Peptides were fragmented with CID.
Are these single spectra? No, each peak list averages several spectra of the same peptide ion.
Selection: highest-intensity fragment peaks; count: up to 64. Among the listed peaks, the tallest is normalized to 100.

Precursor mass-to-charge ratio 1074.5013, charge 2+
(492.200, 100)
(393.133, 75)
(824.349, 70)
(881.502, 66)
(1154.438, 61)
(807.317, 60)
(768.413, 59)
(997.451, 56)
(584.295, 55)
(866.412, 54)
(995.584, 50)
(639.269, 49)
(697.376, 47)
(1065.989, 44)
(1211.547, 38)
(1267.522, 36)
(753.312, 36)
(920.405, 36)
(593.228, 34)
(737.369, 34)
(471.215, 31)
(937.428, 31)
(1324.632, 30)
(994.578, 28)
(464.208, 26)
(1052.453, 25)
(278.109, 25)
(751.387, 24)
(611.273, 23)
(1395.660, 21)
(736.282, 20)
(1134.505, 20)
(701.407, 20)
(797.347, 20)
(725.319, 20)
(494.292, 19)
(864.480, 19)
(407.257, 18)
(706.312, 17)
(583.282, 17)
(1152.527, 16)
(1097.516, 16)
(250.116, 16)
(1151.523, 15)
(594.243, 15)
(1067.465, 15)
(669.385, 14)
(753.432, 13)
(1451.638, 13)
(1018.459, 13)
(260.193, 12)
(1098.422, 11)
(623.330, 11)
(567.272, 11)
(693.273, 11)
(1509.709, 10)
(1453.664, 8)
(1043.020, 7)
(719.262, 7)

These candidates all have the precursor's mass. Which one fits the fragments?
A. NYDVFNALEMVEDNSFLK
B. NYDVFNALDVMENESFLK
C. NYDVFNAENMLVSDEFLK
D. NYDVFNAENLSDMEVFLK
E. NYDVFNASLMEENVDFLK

Candidate B, NYDVFNALDVMENESFLK. Matching the b and y ions to the spectrum gives 14 for A, 20 for B, 12 for C, 13 for D and 12 for E.

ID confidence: 99%
Explained peaks: 250.116 [a2]; 260.193 [y2]; 278.109 [b2]; 393.133 [b3]; 407.257 [y3]; 464.208 [a4]; 492.200 [b4]; 494.292 [y4]; 611.273 [a5]; 623.330 [y5]; 639.269 [b5]; 725.319 [a6]; 736.282 [b6-NH3]; 737.369 [y6]; 753.312 [b6]; 807.317 [b7-NH3]; 824.349 [b7]; 866.412 [y7]; 920.405 [b8-NH3]; 937.428 [b8]; 997.451 [y8]; 1052.453 [b9]; 1065.989 [prec-NH3++]; 1134.505 [b10-NH3]; 1151.523 [b10]; 1152.527 [b10 13C]; 1211.547 [y10]; 1324.632 [y11]; 1395.660 [y12]; 1509.709 [y13]